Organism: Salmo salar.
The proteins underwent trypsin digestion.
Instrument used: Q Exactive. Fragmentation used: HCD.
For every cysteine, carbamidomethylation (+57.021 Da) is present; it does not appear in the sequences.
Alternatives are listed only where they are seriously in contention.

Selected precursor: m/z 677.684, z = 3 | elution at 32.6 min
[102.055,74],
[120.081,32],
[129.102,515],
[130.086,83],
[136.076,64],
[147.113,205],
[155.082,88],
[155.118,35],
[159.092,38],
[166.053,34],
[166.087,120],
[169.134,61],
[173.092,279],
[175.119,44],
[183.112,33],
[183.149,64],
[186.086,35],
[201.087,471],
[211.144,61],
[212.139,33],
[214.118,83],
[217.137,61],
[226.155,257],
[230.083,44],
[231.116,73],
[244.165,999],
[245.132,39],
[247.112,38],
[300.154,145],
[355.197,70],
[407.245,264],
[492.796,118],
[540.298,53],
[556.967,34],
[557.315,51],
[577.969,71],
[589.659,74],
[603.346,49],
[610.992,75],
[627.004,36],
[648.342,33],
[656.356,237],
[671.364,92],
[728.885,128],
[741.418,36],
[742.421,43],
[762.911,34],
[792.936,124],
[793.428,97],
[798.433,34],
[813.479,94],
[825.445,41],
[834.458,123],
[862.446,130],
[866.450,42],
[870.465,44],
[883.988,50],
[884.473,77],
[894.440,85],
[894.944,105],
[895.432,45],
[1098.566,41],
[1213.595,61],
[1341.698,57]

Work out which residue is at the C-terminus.
Residue: lysine (K).

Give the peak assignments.
102.055 → immonium E
129.102 → y(1)-H2O
130.086 → y(1)-NH3
147.113 → y(1)
173.092 → a(2)
201.087 → b(2)
226.155 → y(2)-H2O
244.165 → y(2)
247.112 → int(VM(ox))
300.154 → b(3)
355.197 → y(3)-H2O
492.796 → y(8)++
557.315 → y(9)++
577.969 → y(14)+++
610.992 → y(15)+++
656.356 → precursor-CH4SO+++
728.885 → y(12)++
792.936 → y(13)++
866.450 → y(14)++
894.440 → b(15)++
894.944 → b(15)++ iso1

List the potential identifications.
AEVM(ox)KDVEELRTQLEPK, probability 0.99